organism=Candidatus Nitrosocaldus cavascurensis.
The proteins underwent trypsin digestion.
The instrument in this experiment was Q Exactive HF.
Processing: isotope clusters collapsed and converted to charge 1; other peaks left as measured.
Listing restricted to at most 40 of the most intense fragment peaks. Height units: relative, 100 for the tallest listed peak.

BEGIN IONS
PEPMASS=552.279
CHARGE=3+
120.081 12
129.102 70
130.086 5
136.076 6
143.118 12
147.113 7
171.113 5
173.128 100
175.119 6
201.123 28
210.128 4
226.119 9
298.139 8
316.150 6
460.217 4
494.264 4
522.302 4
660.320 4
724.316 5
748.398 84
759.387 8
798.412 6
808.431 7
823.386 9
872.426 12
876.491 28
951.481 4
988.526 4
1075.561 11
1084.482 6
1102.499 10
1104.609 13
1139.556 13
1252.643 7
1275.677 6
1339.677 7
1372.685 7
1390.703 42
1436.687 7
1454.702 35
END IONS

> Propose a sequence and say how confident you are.
  SIDSLSTKVDDLSM[Oxidation]K (high)

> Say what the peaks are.
y1-H2O at 129.10, y1-NH3 at 130.09, y1 at 147.11, a2 at 173.13, b2 at 201.12, b3-H2O at 298.14, b3 at 316.15, y4 at 494.26, y6-CH4SO at 660.32, y6 at 724.32, y7-CH4SO at 759.39, y7 at 823.39, y8 at 951.48, y9-CH4SO at 988.53, y10-CH4SO at 1075.56, y10 at 1139.56, y11 at 1252.64, y12-CH4SO at 1275.68, y12 at 1339.68, y13-CH4SO at 1390.70, y13-H2O at 1436.69, y13 at 1454.70

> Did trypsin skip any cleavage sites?
Uncut after K8; total 1.

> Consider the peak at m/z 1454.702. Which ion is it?
The peak at m/z 1454.702 is the ion y13, which here means the last 13 residues (DSLSTKVDDLSMK), charge 1+.

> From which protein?
Uncharacterized protein (NCAV_1579, A0A2K5AT13), residues 164 to 178.

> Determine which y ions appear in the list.
y1, y4, y6, y7, y8, y10, y11, y12 and y13.